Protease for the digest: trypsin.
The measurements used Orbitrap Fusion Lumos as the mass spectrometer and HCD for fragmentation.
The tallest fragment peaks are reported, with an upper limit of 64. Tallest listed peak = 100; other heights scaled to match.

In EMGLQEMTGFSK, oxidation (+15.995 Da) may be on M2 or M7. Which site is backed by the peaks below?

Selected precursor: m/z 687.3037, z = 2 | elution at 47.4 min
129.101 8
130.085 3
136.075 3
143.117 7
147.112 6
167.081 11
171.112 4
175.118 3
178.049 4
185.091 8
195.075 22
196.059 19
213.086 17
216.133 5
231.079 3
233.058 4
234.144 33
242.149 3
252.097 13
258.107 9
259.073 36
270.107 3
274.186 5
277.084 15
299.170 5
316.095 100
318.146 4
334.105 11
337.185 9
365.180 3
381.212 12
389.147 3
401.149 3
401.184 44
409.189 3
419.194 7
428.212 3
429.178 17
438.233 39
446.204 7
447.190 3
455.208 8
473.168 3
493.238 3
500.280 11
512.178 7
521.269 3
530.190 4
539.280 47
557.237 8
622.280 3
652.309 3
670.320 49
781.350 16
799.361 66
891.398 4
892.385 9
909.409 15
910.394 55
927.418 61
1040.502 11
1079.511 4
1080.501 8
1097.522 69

y7 at 799.361, y8 at 927.418 and y10 at 1097.522 can be matched with the modification on M2, but not with it on M7. site: M2 | peptide: EM[Oxidation]GLQEMTGFSK.

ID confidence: confident
Assigned peaks: y1-H2O = 129.101; y1-NH3 = 130.085; int. GL-CO = 143.117; y1 = 147.112; int. GL = 171.112; b2-CH4SO = 213.086; y2-H2O = 216.133; y2 = 234.144; int. LQ = 242.149; int. QE = 258.107; b2-H2O = 259.073; b3-CH4SO = 270.107; b2 = 277.084; int. GLQ = 299.170; b3-H2O = 316.095; int. M[Oxidation]GL = 318.146; b3 = 334.105; y3 = 381.212; int. QEM = 389.147; a4 = 419.194; int. GLQE = 428.212; b4-H2O = 429.178; y4 = 438.233; int. M[Oxidation]GLQ = 446.204; b4 = 447.190; y8-H2O++ = 455.208; y5-H2O = 521.269; y5 = 539.280; b5-H2O = 557.237; y6-H2O = 652.309; y6 = 670.320; y7-H2O = 781.350; y7 = 799.361; y8-H2O = 909.409; y8-NH3 = 910.394; y8 = 927.418; y9 = 1040.502; y10-H2O = 1079.511; y10-NH3 = 1080.501; y10 = 1097.522